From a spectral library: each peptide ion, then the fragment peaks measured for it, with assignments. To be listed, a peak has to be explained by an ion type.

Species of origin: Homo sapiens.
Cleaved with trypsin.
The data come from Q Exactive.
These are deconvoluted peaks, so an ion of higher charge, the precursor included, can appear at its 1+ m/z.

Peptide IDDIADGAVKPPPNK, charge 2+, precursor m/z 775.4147
201.122 7 a2
229.118 9 b2
300.156 3 int DIA
344.144 49 b3
358.209 8 y3
415.182 13 int DDIA
429.232 16 a4
455.260 13 y4
457.231 6 b4
528.264 2 b5
547.303 3 y11^2+
552.313 71 y5
680.408 13 y6
771.352 6 b8
779.468 6 y7
850.516 2 y8
870.421 5 b9
907.533 25 y9
1022.560 22 y10
1076.570 2 y11-NH3
1093.600 40 y11
1321.722 18 y13
1436.741 9 y14
1549.818 100 precursor
Probability correct: 99%

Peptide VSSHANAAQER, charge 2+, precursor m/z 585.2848
175.119 5 y1
225.097 4 int SH
411.200 4 b4
574.294 4 y5
688.335 17 y6
759.373 45 y7
896.433 26 y8
983.467 21 y9
1070.497 25 y10
1169.565 100 precursor
Probability correct: 99%

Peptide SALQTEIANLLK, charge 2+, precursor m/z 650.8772
147.111 10 y1
159.076 17 b2
186.087 8 int AN
242.148 32 int LQ
260.196 9 y2
272.158 15 b3
299.171 22 int IAN
313.187 4 int ALQ
487.323 11 y4
501.264 5 b5
558.356 25 y5
671.444 20 y6
800.485 31 y7
901.529 100 y8
1011.580 22 y9-H2O
1012.562 31 y9-NH3
1029.577 50 y9
1124.660 8 y10-H2O
1142.677 4 y10
Probability correct: 99%

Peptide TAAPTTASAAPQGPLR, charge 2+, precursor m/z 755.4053
145.096 7 a2
171.112 7 int PT-CO
173.091 17 b2
175.118 9 y1
181.095 6 int PT-H2O
199.107 9 int PT
244.128 8 b3
270.144 3 int APT
371.190 9 int APTT
442.278 3 y4
525.269 3 b6-H2O
525.786 3 y11-H2O^2+
529.260 3 int PTTASA
596.301 2 b7-H2O
667.386 73 y6
669.364 7 y14^2+
738.423 41 y7
809.460 28 y8
825.400 3 b10-H2O
896.490 76 y9
967.527 46 y10
1068.571 36 y11
1169.628 20 y12
1248.672 9 y13-H2O
1266.676 100 y13
Probability correct: 99%